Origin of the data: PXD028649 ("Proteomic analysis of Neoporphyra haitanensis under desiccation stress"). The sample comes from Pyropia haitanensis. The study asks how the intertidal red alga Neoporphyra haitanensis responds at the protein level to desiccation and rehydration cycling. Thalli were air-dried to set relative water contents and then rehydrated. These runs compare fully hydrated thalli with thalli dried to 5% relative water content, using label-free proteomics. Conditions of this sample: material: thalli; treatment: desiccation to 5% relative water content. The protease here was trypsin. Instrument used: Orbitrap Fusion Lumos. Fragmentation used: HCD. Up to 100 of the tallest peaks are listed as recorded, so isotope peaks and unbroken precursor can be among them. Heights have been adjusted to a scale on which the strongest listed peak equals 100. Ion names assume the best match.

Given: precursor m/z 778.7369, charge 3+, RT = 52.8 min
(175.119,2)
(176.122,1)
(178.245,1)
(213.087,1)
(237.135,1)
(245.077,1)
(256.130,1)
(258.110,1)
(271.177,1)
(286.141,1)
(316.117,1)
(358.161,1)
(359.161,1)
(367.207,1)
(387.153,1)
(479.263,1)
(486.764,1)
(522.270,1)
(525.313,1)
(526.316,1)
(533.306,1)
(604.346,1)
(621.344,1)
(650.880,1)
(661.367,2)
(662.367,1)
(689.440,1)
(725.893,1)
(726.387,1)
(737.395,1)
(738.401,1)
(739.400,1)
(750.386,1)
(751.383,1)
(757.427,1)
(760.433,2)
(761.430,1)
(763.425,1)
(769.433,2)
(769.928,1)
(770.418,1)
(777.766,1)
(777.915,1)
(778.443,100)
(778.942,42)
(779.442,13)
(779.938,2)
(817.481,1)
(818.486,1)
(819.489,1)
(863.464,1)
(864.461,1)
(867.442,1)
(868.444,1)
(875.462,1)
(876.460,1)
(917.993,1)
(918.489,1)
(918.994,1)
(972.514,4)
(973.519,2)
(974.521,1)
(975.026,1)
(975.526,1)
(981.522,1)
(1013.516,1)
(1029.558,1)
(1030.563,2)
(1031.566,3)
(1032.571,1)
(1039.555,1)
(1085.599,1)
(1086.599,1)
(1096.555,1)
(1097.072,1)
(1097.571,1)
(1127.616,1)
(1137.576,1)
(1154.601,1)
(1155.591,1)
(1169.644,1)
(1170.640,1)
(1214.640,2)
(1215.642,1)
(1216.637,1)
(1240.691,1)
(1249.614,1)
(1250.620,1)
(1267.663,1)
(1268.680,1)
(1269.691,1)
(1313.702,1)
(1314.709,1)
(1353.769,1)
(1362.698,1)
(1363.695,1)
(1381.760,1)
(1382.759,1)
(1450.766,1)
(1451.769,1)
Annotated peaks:
| m/z | ion |
|---|---|
| 175.119 | y1 |
| 533.306 | y5 |
| 604.346 | y6 |
| 661.367 | y7 |
| 760.433 | y8 |
| 875.462 | y9 |
| 972.514 | y10 |
| 486.764 | y10++ |
| 1085.599 | y11 |
| 1214.640 | y12 |
| 1313.702 | y13 |
| 1450.766 | y14 |
| 725.893 | y14++ |
| 917.993 | y18++ |
| 1096.555 | y21++ |
| 258.110 | b3 |
| 387.153 | b4 |
| 1249.614 | b12 |
| 1362.698 | b13 |
| 286.141 | internal-LGD |
| 316.117 | internal-ADE |
| 358.161 | internal-DEL |
| 479.263 | internal-HVEL |
| 176.122 | y1 isotope |
| 662.367 | y7 isotope |
| 761.430 | y8 isotope |
| 876.460 | y9 isotope |
| 918.489 | y18++ isotope |
| 918.994 | y18++ 2nd isotope |
| 973.519 | y10 isotope |
| 974.521 | y10 2nd isotope |
| 975.526 | y10 3rd isotope |
| 1086.599 | y11 isotope |
| 1215.642 | y12 isotope |
| 1216.637 | y12 2nd isotope |
| 1250.620 | b12 isotope |
| 1314.709 | y13 isotope |
| 1363.695 | b13 isotope |
| 1451.769 | y14 isotope |
Peptide: AADELGDIVHVELPDVGASVTAR
Confidence in the match: 99%
Modified residues: none | Calculated mass: 2333.1863 Da | Mass error: +1.1 ppm | Intensity explained: 15% | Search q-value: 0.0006 | Specificity: one end was not made by the enzyme | Order taken from the database: G6-V9, S19-A22